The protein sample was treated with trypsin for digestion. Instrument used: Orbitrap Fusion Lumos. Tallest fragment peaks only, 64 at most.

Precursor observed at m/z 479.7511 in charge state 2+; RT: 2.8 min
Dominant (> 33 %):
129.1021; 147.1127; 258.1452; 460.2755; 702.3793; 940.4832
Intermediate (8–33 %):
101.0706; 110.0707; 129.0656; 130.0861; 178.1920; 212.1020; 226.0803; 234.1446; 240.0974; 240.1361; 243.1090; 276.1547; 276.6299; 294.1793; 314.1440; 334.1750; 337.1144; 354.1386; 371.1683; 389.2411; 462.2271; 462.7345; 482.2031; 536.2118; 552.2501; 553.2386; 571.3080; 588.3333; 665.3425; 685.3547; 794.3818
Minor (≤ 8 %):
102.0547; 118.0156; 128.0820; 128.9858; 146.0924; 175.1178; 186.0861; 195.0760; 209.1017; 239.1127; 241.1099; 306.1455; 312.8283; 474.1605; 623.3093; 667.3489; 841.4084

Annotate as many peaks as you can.
147.1127 y1, 276.1547 y2, 389.2411 y3, 460.2755 y4, 588.3333 y5, 702.3793 y6, 371.1683 b3, 129.1021 y1-H2O, 130.0861 y1-NH3, 258.1452 y2-H2O, 571.3080 y5-NH3, 685.3547 y6-NH3, 239.1127 b2-H2O, 240.0974 b2-NH3, 354.1386 b3-NH3, 482.2031 b4-NH3, 552.2501 b5-H2O, 553.2386 b5-NH3, 665.3425 b6-H2O, 794.3818 b7-H2O, 101.0706 a1, 243.1090 internal QN, 314.1440 internal NQA, 102.0547 Imm-E

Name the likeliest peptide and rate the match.
QQNQALEK (almost certain)

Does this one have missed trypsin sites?
Missed cleavages: none.

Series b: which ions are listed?
b3.